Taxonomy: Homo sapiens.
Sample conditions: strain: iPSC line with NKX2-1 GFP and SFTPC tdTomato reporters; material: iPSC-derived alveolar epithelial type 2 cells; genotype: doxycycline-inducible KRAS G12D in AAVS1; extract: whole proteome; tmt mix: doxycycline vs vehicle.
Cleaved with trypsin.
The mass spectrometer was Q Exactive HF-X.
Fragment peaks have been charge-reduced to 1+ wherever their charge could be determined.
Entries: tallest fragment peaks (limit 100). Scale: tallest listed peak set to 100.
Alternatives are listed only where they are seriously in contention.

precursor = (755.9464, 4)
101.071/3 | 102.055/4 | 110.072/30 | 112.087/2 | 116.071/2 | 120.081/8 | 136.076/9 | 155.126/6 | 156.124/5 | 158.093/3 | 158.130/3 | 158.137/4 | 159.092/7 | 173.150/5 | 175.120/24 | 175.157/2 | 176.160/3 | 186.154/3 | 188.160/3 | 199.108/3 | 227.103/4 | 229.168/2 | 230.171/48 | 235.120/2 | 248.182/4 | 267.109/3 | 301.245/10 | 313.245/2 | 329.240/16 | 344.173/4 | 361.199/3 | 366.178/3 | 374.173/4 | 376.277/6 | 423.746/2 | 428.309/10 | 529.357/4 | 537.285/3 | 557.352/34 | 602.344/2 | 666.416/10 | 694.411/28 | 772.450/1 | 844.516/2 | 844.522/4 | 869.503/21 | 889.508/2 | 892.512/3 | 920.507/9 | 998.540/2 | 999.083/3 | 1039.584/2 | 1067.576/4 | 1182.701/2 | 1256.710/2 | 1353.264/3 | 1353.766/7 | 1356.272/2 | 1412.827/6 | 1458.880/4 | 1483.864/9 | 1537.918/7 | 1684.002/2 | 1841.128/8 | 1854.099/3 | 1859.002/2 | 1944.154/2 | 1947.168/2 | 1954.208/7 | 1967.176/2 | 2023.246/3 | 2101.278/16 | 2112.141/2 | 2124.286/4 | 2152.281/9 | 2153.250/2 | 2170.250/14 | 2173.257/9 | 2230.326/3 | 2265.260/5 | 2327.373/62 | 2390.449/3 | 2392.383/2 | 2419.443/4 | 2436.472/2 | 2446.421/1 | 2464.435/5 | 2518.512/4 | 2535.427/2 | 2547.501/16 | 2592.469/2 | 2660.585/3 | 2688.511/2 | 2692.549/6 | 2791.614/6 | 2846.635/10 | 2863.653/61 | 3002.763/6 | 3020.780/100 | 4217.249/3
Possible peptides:
1. [TMT6plex]-VVEHPEFLK[TMT6plex]AGK[TMT6plex]EPGLQIWR, 99%
Modified residues: a TMT 6/10/11-plex tag on the N-terminus, a TMT 6/10/11-plex tag on K9 and a TMT 6/10/11-plex tag on K12; Elemental formula: C133[13C]12H229N32[15N]3O34; Precursor mass error: -0.5 ppm; Share of listed intensity explained: 71%; Backbone bonds with an ion: 17 of 19; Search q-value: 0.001
Fragment ions: 175.120: y_1; 361.199: y_2; 602.344: y_4; 772.450: y_6; 869.503: y_7; 998.540: y_8; 1412.827: y_10; 1483.864: y_11; 1841.128: y_12; 1954.208: y_13; 2101.278: y_14; 2230.326: y_15; 2327.373: y_16; 2464.435: y_17; 2692.549: y_19; 329.240: b_1; 428.309: b_2; 557.352: b_3; 694.411: b_4; 920.507: b_6; 1067.576: b_7; 1537.918: b_9; 2023.246: b_12; 2152.281: b_13; 2419.443: b_16; 2547.501: b_17; 2660.585: b_18; 158.093: y_1-NH3; 344.173: y_2-NH3; 2446.421: y_17-H2O; 301.245: a_1; 529.357: a_3; 666.416: a_4; 892.512: a_6; 1039.584: a_7; 2124.286: a_13; 3020.780: precursor; 199.108: int PE-CO; 227.103: int PE; 235.120: int HP; 267.109: int EH; 366.178: int VEH; 374.173: int PEF; 844.516: int PEFLK[TMT6plex]; 101.071: Q immonium; 102.055: E immonium; 110.072: H immonium; 112.087: R-NH3 immonium; 120.081: F immonium; 159.092: W immonium; 230.171: cleaved tag